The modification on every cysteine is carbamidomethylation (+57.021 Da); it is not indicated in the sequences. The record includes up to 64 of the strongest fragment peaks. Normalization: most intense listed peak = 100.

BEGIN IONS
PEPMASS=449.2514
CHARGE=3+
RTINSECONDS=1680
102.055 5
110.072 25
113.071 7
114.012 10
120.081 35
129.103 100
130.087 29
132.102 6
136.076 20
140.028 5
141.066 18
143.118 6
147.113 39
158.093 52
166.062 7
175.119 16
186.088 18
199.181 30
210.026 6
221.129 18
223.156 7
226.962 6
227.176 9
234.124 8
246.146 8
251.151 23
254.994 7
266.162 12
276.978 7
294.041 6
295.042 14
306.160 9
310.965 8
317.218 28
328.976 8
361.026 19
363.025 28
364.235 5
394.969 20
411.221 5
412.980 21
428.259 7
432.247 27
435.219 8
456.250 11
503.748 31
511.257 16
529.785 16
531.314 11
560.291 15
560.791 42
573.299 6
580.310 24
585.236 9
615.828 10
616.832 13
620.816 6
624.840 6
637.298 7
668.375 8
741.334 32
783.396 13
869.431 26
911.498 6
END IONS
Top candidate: LLLHKGVSCYR
Match confidence: high
Modifications: only the fixed ones; Molecular formula: C60H100N18O15S; Share of listed intensity explained: 27%; Bond coverage: 6 of 10; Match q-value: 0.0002; From protein: 40S ribosomal protein S6 (Esi_0861_0003, D7G827); Residues: 75-85; Organism: Ectocarpus siliculosus; Neutral mass: 1344.732 Da; Residues whose order the peaks leave open: G6-Y10
Marked peaks:
110.072: immonium H
136.076: immonium Y
158.093: y1-NH3
175.119: y1
199.181: a2
227.176: b2
364.235: internal-LLH
435.219: y7++
503.748: y8++
560.291: y9++
616.832: y10++
741.334: y6
869.431: y7

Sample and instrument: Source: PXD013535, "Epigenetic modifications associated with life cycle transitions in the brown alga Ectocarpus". In terms of species, the sample is from Ectocarpus siliculosus. Sample details: strain: Ec32; material: histones from isolated nuclei; extract: acid-extracted histones, SDS-PAGE gel band, protease digest. Cleaved with trypsin. Which instrument and fragmentation? Q Exactive HF-X and HCD.